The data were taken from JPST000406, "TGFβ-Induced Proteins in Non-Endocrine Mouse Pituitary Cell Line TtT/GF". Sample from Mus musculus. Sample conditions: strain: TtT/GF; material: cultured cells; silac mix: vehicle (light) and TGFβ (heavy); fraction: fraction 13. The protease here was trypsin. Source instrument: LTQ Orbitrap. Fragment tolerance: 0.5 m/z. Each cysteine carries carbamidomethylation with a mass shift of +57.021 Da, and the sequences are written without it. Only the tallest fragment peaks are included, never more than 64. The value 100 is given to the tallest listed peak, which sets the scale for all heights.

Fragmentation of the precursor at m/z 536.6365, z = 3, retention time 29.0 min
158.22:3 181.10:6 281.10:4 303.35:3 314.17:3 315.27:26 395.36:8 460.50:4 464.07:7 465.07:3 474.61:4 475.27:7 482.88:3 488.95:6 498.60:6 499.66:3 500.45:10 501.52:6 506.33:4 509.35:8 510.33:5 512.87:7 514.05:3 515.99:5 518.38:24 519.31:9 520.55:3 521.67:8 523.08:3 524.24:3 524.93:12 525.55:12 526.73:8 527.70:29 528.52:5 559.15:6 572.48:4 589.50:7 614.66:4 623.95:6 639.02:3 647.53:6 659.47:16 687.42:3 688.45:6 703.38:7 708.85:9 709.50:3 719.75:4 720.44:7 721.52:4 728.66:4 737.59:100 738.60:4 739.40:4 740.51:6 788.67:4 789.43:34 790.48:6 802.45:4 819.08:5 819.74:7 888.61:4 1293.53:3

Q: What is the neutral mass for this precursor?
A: 1606.888 Da, the result of (m/z minus 1.00728) times 3.

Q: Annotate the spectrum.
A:
737.59 y13^2+
789.43 y6
315.27 y2
659.47 y11^2+
525.55 b10^2+
708.85 y12^2+
395.36 y6^2+
475.27 b5
720.44 b7
589.50 b6
703.38 b7-NH3
647.53 b12^2+
623.95 y10^2+
790.48 y6 isotope
181.10 y1
688.45 y5
888.61 y7
802.45 b8-NH3
158.22 y2^2+

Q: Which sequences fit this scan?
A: K(+6.02)GVAINMVTEEDK(+6.02)R(+6.02)
Probability correct: 99%

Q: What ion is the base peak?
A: Peak m/z 737.59 -> y13^2+: the last 13 residues (GVAINMVTEEDKR), charge 2+.

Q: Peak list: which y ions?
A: y1, y2, y5, y6, y7, y10, y11, y12 and y13.

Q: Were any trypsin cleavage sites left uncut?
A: Count: 0.

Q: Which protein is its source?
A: Eukaryotic initiation factor 4A-I (Eif4a1, P60843), residues 369 to 382.